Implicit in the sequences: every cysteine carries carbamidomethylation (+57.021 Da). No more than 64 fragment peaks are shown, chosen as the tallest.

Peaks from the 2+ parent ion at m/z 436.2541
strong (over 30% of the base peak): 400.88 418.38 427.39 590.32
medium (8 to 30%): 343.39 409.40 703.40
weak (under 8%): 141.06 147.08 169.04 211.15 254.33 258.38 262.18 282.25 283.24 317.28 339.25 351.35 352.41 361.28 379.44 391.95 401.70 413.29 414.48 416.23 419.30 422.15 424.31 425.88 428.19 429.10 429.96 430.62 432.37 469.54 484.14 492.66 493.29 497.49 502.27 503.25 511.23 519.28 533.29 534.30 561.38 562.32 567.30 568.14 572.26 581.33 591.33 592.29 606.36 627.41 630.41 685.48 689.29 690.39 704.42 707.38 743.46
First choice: APLGTAVSR
Reliability: 0.99
Elemental formula: C37H66N12O12 | Monoisotopic mass: 870.4923 Da | Mass error: +1.5 ppm | Matched intensity: 63% | Backbone bonds with an ion: 6 of 8 | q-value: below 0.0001 | From protein: Cytochrome b-c1 complex subunit Rieske, mitochondrial (C9WSW8) | Residues: 9-17 | Precursor neutral mass: 870.494 Da
Identified fragments: 427.39 = parent-H2O 2+; 400.88 = y8 2+; 590.32 = y6; 703.40 = y7; 343.39 = y7-H2O 2+; 591.33 = y6 isotope; 533.29 = y5; 169.04 = b2; 704.42 = y7 isotope; 282.25 = b3; 361.28 = y3; 422.15 = b5-H2O; 339.25 = b4; 493.29 = b6-H2O; 432.37 = y4; 141.06 = a2; 534.30 = y5 isotope; 511.23 = b6; 572.26 = y6-H2O

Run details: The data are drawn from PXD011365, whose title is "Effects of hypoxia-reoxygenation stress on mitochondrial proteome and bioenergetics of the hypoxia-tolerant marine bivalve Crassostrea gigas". The sample material stems from Magallana gigas. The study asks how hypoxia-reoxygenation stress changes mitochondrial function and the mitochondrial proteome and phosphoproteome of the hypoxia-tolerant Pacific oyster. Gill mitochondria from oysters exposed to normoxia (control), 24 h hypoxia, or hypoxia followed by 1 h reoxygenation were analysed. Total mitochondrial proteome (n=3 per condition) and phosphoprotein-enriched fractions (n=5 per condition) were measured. Recorded for this sample: material: gill mitochondria; extract: phosphoprotein-enriched mitochondrial proteins. The protease here was trypsin. Low-resolution MS/MS; allow 0.5 m/z on fragment masses.